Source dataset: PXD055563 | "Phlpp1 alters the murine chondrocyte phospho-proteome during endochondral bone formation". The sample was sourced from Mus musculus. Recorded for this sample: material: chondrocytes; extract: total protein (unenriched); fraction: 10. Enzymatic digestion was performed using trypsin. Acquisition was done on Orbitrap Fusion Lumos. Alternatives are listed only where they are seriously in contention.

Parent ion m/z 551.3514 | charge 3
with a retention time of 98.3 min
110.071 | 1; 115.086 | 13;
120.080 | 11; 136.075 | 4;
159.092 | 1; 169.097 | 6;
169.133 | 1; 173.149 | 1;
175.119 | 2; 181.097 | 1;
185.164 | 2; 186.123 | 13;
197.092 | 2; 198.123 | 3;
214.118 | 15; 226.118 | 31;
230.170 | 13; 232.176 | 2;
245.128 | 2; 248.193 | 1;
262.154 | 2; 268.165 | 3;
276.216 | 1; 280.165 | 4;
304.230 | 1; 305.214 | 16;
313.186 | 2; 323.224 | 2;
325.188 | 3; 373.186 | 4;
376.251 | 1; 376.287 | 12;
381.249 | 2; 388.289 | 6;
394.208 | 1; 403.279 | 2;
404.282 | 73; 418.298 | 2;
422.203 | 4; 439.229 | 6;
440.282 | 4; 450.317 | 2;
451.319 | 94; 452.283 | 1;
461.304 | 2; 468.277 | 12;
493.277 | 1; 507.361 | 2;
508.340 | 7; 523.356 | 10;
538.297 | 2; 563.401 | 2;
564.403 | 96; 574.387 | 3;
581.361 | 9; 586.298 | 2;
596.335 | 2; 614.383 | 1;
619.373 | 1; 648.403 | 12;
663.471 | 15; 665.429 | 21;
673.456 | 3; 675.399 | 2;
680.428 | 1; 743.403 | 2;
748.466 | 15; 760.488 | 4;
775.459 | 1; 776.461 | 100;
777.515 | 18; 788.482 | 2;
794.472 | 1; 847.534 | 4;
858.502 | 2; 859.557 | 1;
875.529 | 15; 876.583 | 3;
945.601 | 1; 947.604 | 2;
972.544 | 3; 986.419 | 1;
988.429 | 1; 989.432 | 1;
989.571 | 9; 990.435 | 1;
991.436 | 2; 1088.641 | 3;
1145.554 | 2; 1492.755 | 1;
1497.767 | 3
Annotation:
y1	451.319
y2	564.403
y3	663.471
y4	777.515
y5	876.583
b1	404.282
b3	648.403
b4	776.461
b5	875.529
b6	989.571
b7	1088.641
y4-NH3	760.488
y5-NH3	859.557
b5-NH3	858.502
b6-NH3	972.544
a1	376.287
a2	523.356
a4	748.466
a5	847.534
internal VN-CO	186.123
internal PQ-CO	198.123
internal VN	214.118
internal PQ	226.118
internal FP	245.128
internal VNV	313.186
internal PQV	325.188
internal FPQ	373.186
internal PQVN	439.229
internal PQVNV	538.297
F immonium	120.080
whole tag	305.214
Candidates:
1) [+304.2071]-VFPQVNVIK[+304.2071] - 99%
Calculated monoisotopic mass: 1651.0318 Da; Precursor error: +0.3 ppm; Matched intensity: 76%; Backbone bonds with an ion: 7 of 8; Source protein: Alpha-N-acetylglucosaminidase (Naglu, O88325); Species: Mus musculus; Observed mass: 1651.032 Da